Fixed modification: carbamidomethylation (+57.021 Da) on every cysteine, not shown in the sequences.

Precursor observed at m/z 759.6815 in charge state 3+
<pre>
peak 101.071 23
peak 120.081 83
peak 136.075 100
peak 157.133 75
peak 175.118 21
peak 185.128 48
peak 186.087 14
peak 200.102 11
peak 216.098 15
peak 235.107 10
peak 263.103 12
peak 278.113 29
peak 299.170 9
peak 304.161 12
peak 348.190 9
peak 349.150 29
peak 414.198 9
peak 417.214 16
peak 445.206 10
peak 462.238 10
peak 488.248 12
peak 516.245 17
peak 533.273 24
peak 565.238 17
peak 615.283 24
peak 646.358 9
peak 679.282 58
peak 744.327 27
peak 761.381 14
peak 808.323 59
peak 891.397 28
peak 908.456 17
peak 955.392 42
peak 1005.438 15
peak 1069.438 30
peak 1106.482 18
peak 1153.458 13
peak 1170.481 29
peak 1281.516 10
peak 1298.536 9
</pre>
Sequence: ALYNALDFAQTNFENNM(ox)ER
Conf.: near certain
Alternatives: none found
Mods: oxidation on M17; Molecular formula: C98H145N27O34S; Mass error: +2.6 ppm; Bonds covered: 16 of 18; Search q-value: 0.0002; Protein match: Importin N-terminal domain-containing protein (AXG93_369s1380, A0A176VSM4); Measured neutral mass: 2276.023 Da
What each peak is:
immonium Y 136.075
immonium F 120.081
a2 157.133
y6 808.323
y5 679.282
b2 185.128
y7 955.392
y8 1069.438
internal-YN 278.113
y9 1170.481
internal-YNA 349.150
y7-CH4SO 891.397
y6-CH4SO 744.327
b5 533.273
y5-CH4SO 615.283
immonium Q 101.071
y1 175.118
y9-CH4SO 1106.482
b8 908.456
y4 565.238
b5-NH3 516.245
y8-CH4SO 1005.438
internal-TN 216.098
internal-NA 186.087
b7 761.381
y9-NH3 1153.458
internal-DF 263.103
y2 304.161
internal-AQ 200.102
b4-NH3 445.206
b4 462.238
internal-DF-CO 235.107
y10-NH3 1281.516
b3 348.190
y10 1298.536
internal-NALD 414.198
internal-NAL 299.170
b6 646.358

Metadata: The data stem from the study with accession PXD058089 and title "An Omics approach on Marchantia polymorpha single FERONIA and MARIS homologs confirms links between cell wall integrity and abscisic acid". The origin of the sample is Marchantia polymorpha. Sample details: run type: fraction series; material: thallus with rhizoids; pooled conditions: Tak-1, Tak-2, Mpfer-1, Mpmri-1; extract: strong cation exchange fractionation; fraction: SCX fraction 6. Proteins were subjected to digestion with trypsin. Setup: Q Exactive Plus, HCD.